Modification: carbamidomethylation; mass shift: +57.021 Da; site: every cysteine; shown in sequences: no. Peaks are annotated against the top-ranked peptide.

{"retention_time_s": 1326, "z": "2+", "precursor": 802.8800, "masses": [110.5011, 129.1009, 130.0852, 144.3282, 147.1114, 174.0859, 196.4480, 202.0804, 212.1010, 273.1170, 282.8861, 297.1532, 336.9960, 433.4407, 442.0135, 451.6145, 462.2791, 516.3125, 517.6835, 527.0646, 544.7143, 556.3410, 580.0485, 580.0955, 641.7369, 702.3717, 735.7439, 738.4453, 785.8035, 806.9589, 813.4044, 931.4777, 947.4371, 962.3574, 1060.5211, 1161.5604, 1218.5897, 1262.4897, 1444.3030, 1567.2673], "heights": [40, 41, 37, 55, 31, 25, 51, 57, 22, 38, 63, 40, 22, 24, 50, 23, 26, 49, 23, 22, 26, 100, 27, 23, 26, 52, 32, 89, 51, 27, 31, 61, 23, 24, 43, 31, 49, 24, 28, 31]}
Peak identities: y1-H2O 129.10; y1-NH3 130.09; y1 147.11; a2 174.09; b2 202.08; b3 273.12; y6 516.31; y8 702.37; y9-NH3 813.40; y10 931.48; y11 1060.52; y12 1161.56; y13 1218.59
ID: NSANGTETQGEAGAGIK - 99%
Chemical formula: C63H105N21O28
Precursor mass error: +1.0 ppm
Intensity explained: 35%
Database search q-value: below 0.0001
Precursor neutral mass: 1603.745 Da
Residues whose order the peaks leave open: N1-S2, T8-Q9, G10-E11, A12-I16

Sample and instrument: Species of origin: Sparus aurata. Sample conditions: material: skin mucus; treatment: hypoxia. The peptides result from digestion with trypsin. Spectra from Q Exactive.